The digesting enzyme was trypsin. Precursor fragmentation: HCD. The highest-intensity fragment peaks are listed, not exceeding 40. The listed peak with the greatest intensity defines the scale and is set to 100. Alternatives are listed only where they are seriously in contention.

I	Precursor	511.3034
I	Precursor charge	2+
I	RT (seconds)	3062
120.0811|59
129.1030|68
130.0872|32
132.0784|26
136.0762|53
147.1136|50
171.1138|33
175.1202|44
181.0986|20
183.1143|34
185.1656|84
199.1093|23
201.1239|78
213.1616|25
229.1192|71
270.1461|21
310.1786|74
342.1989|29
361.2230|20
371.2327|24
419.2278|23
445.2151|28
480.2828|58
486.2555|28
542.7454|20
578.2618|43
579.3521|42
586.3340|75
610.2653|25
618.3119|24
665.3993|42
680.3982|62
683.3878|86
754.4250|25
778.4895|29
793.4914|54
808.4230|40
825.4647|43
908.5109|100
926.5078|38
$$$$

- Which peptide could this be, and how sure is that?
  IDLTVGIYK
Match probability: 0.99
Competing matches: none close

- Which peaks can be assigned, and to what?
  147.1136 (y1); 310.1786 (y2); 480.2828 (y4); 579.3521 (y5); 680.3982 (y6); 793.4914 (y7); 908.5109 (y8); 229.1192 (b2); 342.1989 (b3); 129.1030 (y1-H2O); 130.0872 (y1-NH3); 201.1239 (a2); 171.1138 (internal GI); 371.2327 (internal LTVG); 136.0762 (Y immonium)

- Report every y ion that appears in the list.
  y1, y2, y4, y5, y6, y7 and y8.

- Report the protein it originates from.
  Aspartate aminotransferase, mitochondrial (AAT1, Q01802), residues 47 to 55.

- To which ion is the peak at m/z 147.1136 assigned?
  The peak at m/z 147.1136 is the ion y1, which here means the last residue (K), charge 1+.

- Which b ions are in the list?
  b2 and b3.